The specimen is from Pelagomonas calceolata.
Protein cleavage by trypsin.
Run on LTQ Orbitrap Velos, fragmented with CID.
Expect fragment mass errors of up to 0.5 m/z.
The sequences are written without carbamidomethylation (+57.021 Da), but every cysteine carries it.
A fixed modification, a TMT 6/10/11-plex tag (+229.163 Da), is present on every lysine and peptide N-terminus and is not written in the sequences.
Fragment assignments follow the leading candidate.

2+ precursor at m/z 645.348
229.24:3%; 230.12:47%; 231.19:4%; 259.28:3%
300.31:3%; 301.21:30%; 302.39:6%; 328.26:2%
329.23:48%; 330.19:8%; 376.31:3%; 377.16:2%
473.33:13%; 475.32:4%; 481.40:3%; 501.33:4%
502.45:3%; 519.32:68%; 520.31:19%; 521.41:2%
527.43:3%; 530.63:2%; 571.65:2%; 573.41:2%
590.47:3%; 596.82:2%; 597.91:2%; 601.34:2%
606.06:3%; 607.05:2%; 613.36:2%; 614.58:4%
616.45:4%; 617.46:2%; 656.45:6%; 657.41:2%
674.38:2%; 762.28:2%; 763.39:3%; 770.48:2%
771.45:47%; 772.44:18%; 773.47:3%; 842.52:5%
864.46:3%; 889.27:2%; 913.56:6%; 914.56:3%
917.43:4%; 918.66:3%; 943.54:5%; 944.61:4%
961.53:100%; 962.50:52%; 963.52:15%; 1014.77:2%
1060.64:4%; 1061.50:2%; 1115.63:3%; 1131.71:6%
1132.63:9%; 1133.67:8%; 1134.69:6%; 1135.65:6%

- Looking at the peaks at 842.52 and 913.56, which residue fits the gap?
  Observed 71.04, residue mass 71.04, matched to alanine (A).

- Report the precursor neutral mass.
  (m/z − 1.00728) × 2 = 1288.681 Da.

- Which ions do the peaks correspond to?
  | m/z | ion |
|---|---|
| 519.32 | y5 |
| 763.39 | y7 |
| 864.46 | y8 |
| 961.53 | y9 |
| 329.23 | b1 |
| 527.43 | b3 |
| 656.45 | b4 |
| 771.45 | b5 |
| 842.52 | b6 |
| 913.56 | b7 |
| 1115.63 | b9 |
| 259.28 | y2-NH3 |
| 501.33 | y5-H2O |
| 616.45 | y6-H2O |
| 943.54 | y9-H2O |
| 301.21 | a1 |
| 520.31 | y5 isotope |
| 657.41 | b4 isotope |
| 772.44 | b5 isotope |
| 914.56 | b7 isotope |
| 944.61 | y9-H2O isotope |
| 962.50 | y9 isotope |

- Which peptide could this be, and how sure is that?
  VPTEDAATTR
Estimated confidence: very strong
Also possible: n/a

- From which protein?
  Transmembrane protein (PECAL_2P02880, A0A8J2SGJ0), residues 11 to 20.

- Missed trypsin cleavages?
  No missed sites.

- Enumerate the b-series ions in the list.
  b1, b3, b4, b5, b6, b7 and b9.

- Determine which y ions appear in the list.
  y5, y7, y8 and y9.